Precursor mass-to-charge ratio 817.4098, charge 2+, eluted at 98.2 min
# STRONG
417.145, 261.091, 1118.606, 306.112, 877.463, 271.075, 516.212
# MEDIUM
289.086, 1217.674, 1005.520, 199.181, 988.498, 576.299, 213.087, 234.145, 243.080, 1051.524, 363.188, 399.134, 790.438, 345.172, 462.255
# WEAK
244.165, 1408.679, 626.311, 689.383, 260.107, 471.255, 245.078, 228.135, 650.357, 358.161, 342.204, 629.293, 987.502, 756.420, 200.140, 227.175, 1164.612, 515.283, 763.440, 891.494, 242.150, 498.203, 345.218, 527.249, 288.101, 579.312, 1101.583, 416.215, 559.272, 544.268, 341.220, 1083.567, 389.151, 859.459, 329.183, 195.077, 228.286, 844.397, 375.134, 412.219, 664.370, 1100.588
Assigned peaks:
  234.145 y2 +SK
  363.188 y3 +E
  462.255 y4 +V
  576.299 y5 +N
  689.383 y6 +L
  790.438 y7 +T
  877.463 y8 +S
  1005.520 y9 +Q
  1118.606 y10 +L
  1217.674 y11 +V
  289.086 b2 +[Delta:H(2)C(2)]-DM[Oxidation]
  417.145 b3 +Q
  516.212 b4 +V
  629.293 b5 +L
  559.272 y5-NH3
  859.459 y8-H2O
  987.502 y9-H2O
  988.498 y9-NH3
  1100.588 y10-H2O
  1101.583 y10-NH3
  664.370 y12-H2O++
  271.075 b2-H2O
  399.134 b3-H2O
  498.203 b4-H2O
  261.091 a2
  389.151 a3
  200.140 internal QV-CO
  228.135 internal QV
  242.150 internal LQ
  329.183 internal LQS
  341.220 internal QVL
  416.215 internal STLN
Proposed sequence: [Delta:H(2)C(2)]-DM[Oxidation]QVLQSTLNVESK
Conf.: high
Monoisotopic mass: 1632.8029 Da; Mass error: +1.3 ppm; Intensity explained: 68%; Bonds covered: 11 of 13; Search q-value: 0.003; Neutral mass: 1632.805 Da; Residues whose order the peaks leave open: D1-M2, S13-K14

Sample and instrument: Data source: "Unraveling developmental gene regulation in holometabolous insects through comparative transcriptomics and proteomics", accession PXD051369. This one is from Bombyx mori. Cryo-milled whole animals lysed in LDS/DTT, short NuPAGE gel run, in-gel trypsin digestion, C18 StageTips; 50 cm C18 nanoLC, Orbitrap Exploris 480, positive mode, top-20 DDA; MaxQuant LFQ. Sample details: material: whole animal; time: egg, freshly laid (white); stage: egg. Digestion of the proteins employed trypsin. Peptides were fragmented with HCD and the spectra were recorded on Orbitrap Exploris 480.